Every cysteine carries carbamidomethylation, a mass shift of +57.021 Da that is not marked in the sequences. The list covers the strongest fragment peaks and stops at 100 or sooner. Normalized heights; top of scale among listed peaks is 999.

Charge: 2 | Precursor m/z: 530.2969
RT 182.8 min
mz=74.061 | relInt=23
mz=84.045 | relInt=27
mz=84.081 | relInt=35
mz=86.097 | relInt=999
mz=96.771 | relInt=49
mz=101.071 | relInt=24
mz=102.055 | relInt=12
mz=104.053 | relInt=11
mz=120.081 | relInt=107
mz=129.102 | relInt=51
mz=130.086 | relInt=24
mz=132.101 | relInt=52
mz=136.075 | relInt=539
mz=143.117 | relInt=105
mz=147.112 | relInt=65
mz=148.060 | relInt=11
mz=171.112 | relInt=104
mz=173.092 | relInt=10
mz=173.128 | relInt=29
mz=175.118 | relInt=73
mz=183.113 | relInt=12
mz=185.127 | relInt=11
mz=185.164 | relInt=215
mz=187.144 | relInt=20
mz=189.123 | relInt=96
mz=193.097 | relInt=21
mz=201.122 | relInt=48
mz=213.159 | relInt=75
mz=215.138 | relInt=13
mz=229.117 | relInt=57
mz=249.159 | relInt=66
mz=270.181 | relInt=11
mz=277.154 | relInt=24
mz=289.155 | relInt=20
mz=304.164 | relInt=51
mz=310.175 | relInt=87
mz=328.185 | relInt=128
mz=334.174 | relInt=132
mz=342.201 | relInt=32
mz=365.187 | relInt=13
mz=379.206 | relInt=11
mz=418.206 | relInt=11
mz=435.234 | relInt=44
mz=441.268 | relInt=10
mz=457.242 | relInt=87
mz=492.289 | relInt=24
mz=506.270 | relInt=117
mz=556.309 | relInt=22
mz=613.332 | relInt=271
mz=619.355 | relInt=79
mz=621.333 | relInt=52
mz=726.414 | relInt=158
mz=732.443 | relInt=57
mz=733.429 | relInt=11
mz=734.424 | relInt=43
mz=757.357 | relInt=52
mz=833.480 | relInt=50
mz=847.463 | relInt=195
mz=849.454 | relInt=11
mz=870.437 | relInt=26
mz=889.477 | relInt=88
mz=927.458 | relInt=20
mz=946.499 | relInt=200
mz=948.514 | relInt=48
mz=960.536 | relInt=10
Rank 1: LGYLGVFYK
Confidence: confident
Calculated monoisotopic mass: 1058.5801 Da | Backbone bonds with an ion: 8 of 8 | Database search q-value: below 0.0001 | Precursor neutral mass: 1058.579 Da | Residues whose order the peaks leave open: none
Identified fragments: 84.081: K-NH3 immonium | 86.097: L/I immonium | 120.081: F immonium | 129.102: y1-H2O | 130.086: y1-NH3 | 136.075: Y immonium | 143.117: a2 | 147.112: y1 | 171.112: b2 | 249.159: YL-CO internal | 270.181: LGV internal | 277.154: YL internal | 304.164: GVF internal | 310.175: y2 | 334.174: b3 | 457.242: y3 | 556.309: y4 | 613.332: y5 | 726.414: y6 | 889.477: y7 | 946.499: y8
Apparently also in the isolation window: VIDLLAPYR (2+), giving 175.118: y1 | 213.159: b2 | 328.185: b3 | 435.234: y3 | 441.268: b4 | 506.270: y4 | 619.355: y5 | 847.463: y7

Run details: Sample conditions: organism: Synechococcus; treatment: cyanophage infection. The peptides result from digestion with trypsin. These are HCD spectra acquired on Q Exactive.